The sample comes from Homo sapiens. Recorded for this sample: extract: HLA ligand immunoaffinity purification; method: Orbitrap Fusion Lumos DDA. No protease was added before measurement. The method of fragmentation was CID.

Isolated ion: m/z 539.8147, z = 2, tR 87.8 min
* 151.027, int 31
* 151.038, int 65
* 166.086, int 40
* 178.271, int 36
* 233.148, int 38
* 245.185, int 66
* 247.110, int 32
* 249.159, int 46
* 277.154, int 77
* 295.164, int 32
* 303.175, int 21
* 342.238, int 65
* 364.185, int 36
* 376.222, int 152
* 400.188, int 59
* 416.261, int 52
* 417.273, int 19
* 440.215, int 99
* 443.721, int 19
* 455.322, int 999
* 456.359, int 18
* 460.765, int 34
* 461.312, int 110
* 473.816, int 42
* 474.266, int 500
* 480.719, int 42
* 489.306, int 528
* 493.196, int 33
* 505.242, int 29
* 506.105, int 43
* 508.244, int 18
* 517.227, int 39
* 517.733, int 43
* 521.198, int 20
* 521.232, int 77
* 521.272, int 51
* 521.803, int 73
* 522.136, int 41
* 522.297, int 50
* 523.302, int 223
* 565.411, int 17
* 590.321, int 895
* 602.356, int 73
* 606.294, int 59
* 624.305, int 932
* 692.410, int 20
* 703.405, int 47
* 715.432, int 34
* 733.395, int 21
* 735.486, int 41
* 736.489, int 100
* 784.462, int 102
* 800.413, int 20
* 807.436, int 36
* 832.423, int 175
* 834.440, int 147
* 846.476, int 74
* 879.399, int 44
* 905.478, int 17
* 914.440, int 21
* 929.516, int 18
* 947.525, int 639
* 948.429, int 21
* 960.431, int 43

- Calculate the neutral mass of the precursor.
  By the relation M = (m/z − 1.00728) × 2, M is 1077.615 Da.

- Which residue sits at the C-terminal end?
  L/I (leucine or isoleucine).

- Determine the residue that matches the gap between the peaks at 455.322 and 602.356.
  Gap: 147.034 | Match: methionine (M) with oxidation | Residue mass: 147.035

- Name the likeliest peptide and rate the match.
  IYSLM(ox)PLLL
Est. probability: 99%

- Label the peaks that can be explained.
  y2+ 245.185 | y4+ 455.322 | y5+ 602.356 | b2+ 277.154 | b3+ 364.185 | b5+ 624.305 | b7+ 834.440 | b8+ 947.525 | y7-H2O+ 784.462 | b5-H2O+ 606.294 | b8-H2O+ 929.516 | a2+ 249.159
Probably mixed in: IYVLPM(ox)LTI, charge 2, m/z 539.81; its peaks: y2+ 233.148 | b3+ 376.222 | b4+ 489.306 | y5+ 590.321 | y6+ 703.405 | b6+ 733.395 | b7+ 846.476